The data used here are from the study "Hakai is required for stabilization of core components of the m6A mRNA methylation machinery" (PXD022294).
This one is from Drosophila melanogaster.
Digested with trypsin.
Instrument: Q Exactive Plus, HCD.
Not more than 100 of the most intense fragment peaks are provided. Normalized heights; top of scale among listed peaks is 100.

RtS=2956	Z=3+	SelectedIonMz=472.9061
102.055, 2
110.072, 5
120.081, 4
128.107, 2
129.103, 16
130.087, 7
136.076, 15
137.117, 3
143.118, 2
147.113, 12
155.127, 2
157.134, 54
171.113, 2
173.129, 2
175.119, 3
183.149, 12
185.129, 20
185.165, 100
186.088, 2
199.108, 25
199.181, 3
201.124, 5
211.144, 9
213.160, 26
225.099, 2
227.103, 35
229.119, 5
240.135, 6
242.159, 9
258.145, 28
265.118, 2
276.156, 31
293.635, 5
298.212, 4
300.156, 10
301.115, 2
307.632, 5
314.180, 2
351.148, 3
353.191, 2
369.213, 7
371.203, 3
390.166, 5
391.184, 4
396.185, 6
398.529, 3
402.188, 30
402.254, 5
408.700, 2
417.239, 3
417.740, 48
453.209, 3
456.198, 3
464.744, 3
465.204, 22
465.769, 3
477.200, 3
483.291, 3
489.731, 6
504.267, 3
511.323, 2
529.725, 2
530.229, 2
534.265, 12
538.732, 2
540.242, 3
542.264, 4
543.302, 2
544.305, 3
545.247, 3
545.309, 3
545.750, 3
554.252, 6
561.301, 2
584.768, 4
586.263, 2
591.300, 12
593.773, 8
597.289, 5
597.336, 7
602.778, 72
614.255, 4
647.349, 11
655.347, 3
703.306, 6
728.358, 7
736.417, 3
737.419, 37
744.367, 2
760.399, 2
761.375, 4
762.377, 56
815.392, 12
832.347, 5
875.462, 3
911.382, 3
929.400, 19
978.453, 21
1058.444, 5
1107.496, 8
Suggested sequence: VIPEYSHSLDEK, almost certain, 99%
PTMs: none
Calculated monoisotopic mass: 1415.6933 Da
Precursor error: +2.3 ppm
Bonds covered: 10 of 11
Source protein: Coatomer subunit delta (deltaCOP, Q9W555)
Protein positions: 89-100
Residues whose order the peaks leave open: V1-I2
Assigned peaks:
102.055  immonium E
110.072  immonium H
129.103  y1-H2O
130.087  y1-NH3
136.076  immonium Y
147.113  y1
185.165  a2
213.160  b2
258.145  y2-H2O
276.156  y2
390.166  int. PEY
391.184  y3
402.188  y10(3+)
453.209  int. HSLD
477.200  int. PEYS
489.731  y8(2+)
504.267  y4
545.247  y9-H2O(2+)
545.750  y9-H2O(2+) M+1
554.252  y9(2+)
591.300  y5
593.773  y10-H2O(2+)
602.778  y10(2+)
614.255  int. PEYSH
728.358  y6
815.392  y7
978.453  y8
1107.496  y9